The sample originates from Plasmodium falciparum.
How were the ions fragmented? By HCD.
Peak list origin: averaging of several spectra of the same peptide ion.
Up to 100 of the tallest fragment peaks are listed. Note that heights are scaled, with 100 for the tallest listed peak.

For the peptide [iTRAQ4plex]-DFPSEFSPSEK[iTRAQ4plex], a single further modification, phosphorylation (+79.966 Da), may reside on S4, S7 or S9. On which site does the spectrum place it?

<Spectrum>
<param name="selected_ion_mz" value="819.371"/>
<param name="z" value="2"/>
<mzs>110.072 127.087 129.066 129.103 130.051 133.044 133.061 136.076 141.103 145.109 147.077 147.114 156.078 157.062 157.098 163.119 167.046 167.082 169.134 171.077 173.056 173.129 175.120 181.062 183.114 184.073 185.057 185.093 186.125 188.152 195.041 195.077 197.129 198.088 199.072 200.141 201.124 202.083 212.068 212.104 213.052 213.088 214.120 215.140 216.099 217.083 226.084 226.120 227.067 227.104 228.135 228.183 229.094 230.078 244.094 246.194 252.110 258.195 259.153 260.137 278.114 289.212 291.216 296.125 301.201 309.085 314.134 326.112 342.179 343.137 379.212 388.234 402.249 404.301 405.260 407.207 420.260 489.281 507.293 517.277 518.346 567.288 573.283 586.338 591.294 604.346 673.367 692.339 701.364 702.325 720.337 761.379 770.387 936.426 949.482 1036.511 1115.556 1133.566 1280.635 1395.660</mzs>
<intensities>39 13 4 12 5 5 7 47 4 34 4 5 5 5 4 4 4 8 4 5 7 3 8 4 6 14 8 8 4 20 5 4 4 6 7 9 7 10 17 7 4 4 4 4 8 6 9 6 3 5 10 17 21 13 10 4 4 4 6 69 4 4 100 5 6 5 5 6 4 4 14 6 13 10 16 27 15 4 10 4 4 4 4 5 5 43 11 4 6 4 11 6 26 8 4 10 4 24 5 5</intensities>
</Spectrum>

What is seen for y3+ at 507.293 and y4+ at 604.346 fits S7 and does not fit S9. The modification must be on S7, not on S4, to fit b4+ at 591.294 and b5+ at 720.337. The modification is located at S7, i.e. [iTRAQ4plex]-DFPSEFS[Phospho]PSEK[iTRAQ4plex].

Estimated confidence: 99%
Ions assigned: whole tag at 145.11, b1+ at 260.14, y1+ at 291.22, int. PSE-H2O at 296.13, int. PSE at 314.13, a2+ at 379.21, y2-H2O+ at 402.25, b2+ at 407.21, y2+ at 420.26, y3-H2O+ at 489.28, y3+ at 507.29, y9-H3PO4++ at 567.29, b4-H2O+ at 573.28, y4-H2O+ at 586.34, b4+ at 591.29, y4+ at 604.35, y5-H3PO4+ at 673.37, a5+ at 692.34, b5-H2O+ at 702.33, b5+ at 720.34, precursor-H3PO4++ at 770.39, b7-H3PO4+ at 936.43, y7-H3PO4+ at 949.48, y8-H3PO4+ at 1036.51, y9-H3PO4+ at 1133.57, y10-H3PO4+ at 1280.64